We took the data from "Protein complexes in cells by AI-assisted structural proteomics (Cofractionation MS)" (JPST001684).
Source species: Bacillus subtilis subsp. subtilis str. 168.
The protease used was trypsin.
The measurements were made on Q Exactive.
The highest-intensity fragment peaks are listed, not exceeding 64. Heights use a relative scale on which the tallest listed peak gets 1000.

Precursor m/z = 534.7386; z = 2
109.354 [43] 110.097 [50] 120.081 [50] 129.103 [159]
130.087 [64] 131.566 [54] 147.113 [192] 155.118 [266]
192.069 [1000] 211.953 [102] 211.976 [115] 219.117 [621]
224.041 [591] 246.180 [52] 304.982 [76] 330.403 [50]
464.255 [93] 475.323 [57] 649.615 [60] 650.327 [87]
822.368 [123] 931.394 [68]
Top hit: M[Oxidation]VGDADSMVK - 0.99
Theoretical neutral mass: 1067.4627 Da; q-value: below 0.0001; Source protein: GTP cyclohydrolase 1 type 2 homolog (yqfO, P54472); Protein positions: 275-284; Protein's organism: Bacillus subtilis; Observed mass: 1067.463 Da
What each peak is: 129.103 y1-18, 130.087 y1-17, 147.113 y1, 219.117 a2, 246.180 y2, 464.255 y4, 822.368 y8